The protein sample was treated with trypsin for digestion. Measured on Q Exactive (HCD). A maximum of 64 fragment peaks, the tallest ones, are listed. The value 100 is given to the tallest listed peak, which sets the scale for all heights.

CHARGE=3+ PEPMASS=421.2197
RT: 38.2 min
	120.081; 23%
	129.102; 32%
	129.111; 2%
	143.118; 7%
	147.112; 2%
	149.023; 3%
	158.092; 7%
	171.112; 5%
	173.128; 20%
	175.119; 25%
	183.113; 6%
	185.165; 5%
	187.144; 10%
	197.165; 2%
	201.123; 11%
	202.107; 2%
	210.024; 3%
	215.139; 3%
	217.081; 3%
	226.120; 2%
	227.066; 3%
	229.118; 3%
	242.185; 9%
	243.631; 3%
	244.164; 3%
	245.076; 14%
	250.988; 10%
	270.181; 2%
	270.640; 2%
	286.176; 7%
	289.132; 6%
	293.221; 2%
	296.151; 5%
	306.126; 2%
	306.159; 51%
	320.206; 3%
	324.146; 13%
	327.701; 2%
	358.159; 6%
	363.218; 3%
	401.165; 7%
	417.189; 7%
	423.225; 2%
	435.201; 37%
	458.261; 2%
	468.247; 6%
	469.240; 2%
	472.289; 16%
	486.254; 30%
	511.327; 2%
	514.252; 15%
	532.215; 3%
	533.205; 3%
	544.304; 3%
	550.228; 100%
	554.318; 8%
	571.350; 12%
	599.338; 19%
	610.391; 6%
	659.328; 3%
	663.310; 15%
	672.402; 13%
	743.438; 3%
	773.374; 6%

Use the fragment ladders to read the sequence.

Given a precursor m/z of 421.2197 and a charge of 3+, the neutral mass equals 1260.637 Da.

y ladder, read from the C-terminal end, beginning with water plus a proton (19.018):
y1 175.119: +156.101 = R
y2 306.159: +131.040 = M
y3 435.201: +129.042 = E
y4 550.228: +115.027 = D
y5 663.310: +113.082 = L/I
The last y ion falls 598.33 short of MH+, which corresponds to residues not identified by this step

b ladder, starting at 1.007 for a proton, read from the N-terminus:
b2 242.185: +241.178 = a gap that could be K + L/I
b4 486.254: +244.069 = a gap that could be D + E, or M(+15.99) + P
b5 599.338: +113.084 = L/I

Result: <241.178><244.069>LLDEMR, incomplete where a mass is shown. L stands for leucine or isoleucine, which have the same mass.

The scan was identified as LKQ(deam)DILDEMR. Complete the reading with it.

241.178: LK, 241.179 by calculation
244.069: Q(deam)D, 244.070 by calculation
Its calculated mass is 1260.638 Da, and the precursor gives 1260.637.

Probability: 0.98
Fragment annotation: 550.23 [y4], 306.16 [y2], 435.20 [y3], 486.25 [b4], 175.12 [y1], 599.34 [b5], 663.31 [y5], 245.08 [internal Q(deam)D], 201.12 [internal DI-CO], 242.19 [b2], 158.09 [y1-NH3], 417.19 [y3-H2O], 358.16 [internal Q(deam)DI], 289.13 [y2-NH3], 468.25 [b4-H2O], 229.12 [internal DI], 532.22 [y4-H2O], 243.63 [b4++], 533.21 [y4-NH3], 217.08 [internal Q(deam)D-CO], 458.26 [a4], 129.11 [imm(R)]